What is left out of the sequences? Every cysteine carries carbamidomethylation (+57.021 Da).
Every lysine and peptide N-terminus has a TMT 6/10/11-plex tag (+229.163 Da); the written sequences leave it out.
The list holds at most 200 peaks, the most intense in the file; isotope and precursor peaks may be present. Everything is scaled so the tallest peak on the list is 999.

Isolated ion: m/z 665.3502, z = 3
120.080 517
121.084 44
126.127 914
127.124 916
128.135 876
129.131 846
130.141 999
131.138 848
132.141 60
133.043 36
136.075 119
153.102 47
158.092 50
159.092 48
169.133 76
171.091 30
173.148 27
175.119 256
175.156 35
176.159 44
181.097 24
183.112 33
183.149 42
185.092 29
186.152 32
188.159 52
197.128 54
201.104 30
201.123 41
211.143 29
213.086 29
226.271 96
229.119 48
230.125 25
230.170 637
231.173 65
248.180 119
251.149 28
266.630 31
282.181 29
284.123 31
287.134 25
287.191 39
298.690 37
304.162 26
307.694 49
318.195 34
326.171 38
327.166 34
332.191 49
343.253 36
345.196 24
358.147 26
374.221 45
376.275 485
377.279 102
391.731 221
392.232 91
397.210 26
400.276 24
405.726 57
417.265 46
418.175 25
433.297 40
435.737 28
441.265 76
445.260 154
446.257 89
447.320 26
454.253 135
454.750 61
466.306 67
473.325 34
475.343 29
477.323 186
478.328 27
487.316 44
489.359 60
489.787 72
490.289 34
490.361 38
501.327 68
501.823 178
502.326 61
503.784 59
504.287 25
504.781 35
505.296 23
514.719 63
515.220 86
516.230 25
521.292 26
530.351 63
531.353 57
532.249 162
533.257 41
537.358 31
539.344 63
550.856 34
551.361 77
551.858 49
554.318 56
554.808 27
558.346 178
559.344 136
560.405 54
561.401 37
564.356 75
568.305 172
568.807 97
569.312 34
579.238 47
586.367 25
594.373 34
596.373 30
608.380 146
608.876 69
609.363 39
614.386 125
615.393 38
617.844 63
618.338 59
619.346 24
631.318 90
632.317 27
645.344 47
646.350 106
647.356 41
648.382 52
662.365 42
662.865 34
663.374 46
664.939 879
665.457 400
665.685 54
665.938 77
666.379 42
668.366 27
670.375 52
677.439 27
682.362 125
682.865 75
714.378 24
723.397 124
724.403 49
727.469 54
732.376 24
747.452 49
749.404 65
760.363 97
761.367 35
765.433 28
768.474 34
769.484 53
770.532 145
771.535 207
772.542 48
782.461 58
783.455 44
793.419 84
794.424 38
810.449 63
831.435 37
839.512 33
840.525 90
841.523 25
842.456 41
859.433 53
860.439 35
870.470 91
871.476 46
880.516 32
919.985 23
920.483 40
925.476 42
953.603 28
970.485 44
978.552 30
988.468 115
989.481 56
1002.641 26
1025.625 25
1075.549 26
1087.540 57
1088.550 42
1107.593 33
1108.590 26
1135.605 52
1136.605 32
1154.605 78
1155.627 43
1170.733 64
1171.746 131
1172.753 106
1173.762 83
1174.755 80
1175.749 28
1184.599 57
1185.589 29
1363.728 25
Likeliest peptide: RYNFPVEVEVPMER
Confidence: 0.99
Alternative assignments: nothing close
Chemical formula: C87[13C]4H141N22[15N]O25S
Theoretical neutral mass: 1993.0294 Da
Precursor mass error: -0.3 ppm
Share of listed intensity explained: 50%
Bond coverage: 10 of 13
Species: Homo sapiens
Measured neutral mass: 1993.029 Da
Residues whose order the peaks leave open: R1-N3, P11-M12
What each peak is: 120.080 = Imm-F, 121.084 = Imm-F iso1, 126.127 = tag reporter, 127.124 = tag reporter, 128.135 = tag reporter, 129.131 = tag reporter, 130.141 = tag reporter, 131.138 = tag reporter, 132.141 = tag reporter iso1, 136.075 = Imm-Y, 158.092 = y1-17, 175.119 = y1, 230.170 = intact tag, 231.173 = intact tag iso1, 266.630 = y4^2+, 287.134 = y2-17, 304.162 = y2, 326.171 = int(PVE), 332.191 = b3^2+, 397.210 = b4-17^2+, 405.726 = b4^2+, 418.175 = y3-17, 454.253 = b5^2+, 503.784 = b6^2+, 504.287 = b6^2+ iso1, 515.220 = y4-17, 532.249 = y4, 533.257 = y4 iso1, 568.305 = b7^2+, 568.807 = b7^2+ iso1, 569.312 = b7^2+ iso2, 617.844 = b8^2+, 631.318 = y5, 632.317 = y5 iso1, 646.350 = b3-17, 647.356 = b3-17 iso1, 663.374 = b3, 682.362 = b9^2+, 682.865 = b9^2+ iso1, 760.363 = y6, 761.367 = y6 iso1, 793.419 = b4-17, 794.424 = b4-17 iso1, 810.449 = b4, 859.433 = y7, 860.439 = y7 iso1, 988.468 = y8, 989.481 = y8 iso1, 1087.540 = y9, 1088.550 = y9 iso1, 1135.605 = b7, 1136.605 = b7 iso1, 1184.599 = y10, 1363.728 = b9

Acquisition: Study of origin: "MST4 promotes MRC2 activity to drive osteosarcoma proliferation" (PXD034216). Taxonomy: Homo sapiens. Sample details: strain: SaOS-2; material: osteosarcoma cells; tmt mix: MST4 overexpression and empty vector control, three replicates each. Proteins were digested with trypsin. Tandem mass spectra were obtained on Orbitrap Fusion by means of HCD fragmentation.